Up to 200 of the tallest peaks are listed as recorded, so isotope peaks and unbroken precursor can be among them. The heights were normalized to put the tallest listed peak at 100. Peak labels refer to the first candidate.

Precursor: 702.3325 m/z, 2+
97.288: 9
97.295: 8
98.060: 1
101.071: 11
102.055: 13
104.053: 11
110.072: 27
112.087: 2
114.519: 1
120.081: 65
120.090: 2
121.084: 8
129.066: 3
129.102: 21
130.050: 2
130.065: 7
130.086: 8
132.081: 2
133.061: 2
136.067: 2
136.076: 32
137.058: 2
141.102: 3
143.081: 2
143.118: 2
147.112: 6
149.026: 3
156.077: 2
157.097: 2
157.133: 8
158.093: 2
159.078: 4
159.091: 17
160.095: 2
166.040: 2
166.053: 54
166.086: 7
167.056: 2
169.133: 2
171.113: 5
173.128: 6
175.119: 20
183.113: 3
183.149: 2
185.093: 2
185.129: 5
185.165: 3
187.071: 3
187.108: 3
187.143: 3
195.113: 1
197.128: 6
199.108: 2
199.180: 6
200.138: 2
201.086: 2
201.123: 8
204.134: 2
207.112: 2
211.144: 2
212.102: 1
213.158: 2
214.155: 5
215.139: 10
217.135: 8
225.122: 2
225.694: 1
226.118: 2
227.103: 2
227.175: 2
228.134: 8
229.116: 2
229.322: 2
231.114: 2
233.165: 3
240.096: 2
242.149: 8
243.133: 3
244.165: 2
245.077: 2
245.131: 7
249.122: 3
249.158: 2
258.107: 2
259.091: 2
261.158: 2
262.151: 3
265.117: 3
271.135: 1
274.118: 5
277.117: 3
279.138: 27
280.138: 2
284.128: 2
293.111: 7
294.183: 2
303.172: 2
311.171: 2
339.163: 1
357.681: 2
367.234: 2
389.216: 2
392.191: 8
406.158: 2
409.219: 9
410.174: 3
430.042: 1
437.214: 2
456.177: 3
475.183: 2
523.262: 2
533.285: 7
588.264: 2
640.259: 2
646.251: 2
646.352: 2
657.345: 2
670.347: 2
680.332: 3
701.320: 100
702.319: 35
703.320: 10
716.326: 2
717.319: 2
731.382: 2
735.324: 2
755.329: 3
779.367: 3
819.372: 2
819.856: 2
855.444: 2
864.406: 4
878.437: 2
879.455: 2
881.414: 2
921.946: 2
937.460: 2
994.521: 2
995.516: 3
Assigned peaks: {"166.053": "y1+", "279.138": "y2+", "410.174": "y3+", "523.262": "y4+", "242.149": "b2+", "881.414": "b7+", "215.139": "y2-CH4SO+", "225.122": "b2-NH3+", "311.171": "b3-H2O+", "588.264": "b5-NH3+", "716.326": "b6-H2O+", "717.319": "b6-NH3+", "101.071": "a1+", "214.155": "a2+", "406.158": "int. FEE", "102.055": "Imm-E", "104.053": "Imm-M", "120.081": "Imm-F", "121.084": "Imm-F isotope", "167.056": "y1+ isotope"}
First choice: QLSFEEFIMLM[Oxidation]
Chance of being right: 0.90
Other possibilities: LQSFEEFIMLM[Oxidation], 0.05
Error: -0.6 ppm; Bonds covered: 5 of 10; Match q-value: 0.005; Protein match: Protein S100-A9 (S100A9, P06702); Location: 73-83; Protein's organism: Homo sapiens; Precursor neutral mass: 1402.650 Da; Cleavage: one end was not made by the enzyme; Stretches of unproven order: Q1-L2, S3-F7

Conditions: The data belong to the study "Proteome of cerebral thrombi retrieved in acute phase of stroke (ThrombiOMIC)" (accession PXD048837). Species: Homo sapiens. The sample: material: cerebral thrombus; clinical group: acute ischemic stroke with large vessel occlusion; treatment: mechanical thrombectomy; extract: gel portion 130-40 kDa, in-gel tryptic digest. Proteins were cut into peptides with trypsin. The fragmentation method was HCD, and the measurements were made on Q Exactive.